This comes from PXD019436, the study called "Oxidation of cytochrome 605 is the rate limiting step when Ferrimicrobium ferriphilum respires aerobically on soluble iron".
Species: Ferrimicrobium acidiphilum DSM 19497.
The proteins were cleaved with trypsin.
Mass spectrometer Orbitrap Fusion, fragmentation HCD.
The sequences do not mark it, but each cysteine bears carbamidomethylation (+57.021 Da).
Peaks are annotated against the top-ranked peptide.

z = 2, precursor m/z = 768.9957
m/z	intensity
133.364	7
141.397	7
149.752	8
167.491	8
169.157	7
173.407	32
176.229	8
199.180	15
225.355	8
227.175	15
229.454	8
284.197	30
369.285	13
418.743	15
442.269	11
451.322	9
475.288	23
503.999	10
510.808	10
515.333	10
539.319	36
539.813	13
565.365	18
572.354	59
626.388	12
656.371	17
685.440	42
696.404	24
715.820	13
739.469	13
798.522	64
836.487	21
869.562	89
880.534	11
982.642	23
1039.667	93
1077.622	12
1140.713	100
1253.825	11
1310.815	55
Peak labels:
515.333,y5+
572.354,y6+
685.440,y7+
798.522,y8+
869.562,y9+
982.642,y10+
1039.667,y11+
1140.713,y12+
1310.815,y14+
227.175,b2+
284.197,b3+
739.469,b8+
199.180,a2+
Peptide candidates:
- LLGLTGLALLGGLVAR - 0.99
Elemental formula: C71H129N19O18
Share of listed intensity explained: 62%
Backbone bonds with an ion: 10 of 15
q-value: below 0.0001
Organism: Ferrimicrobium acidiphilum
Order not shown by the fragments: G12-R16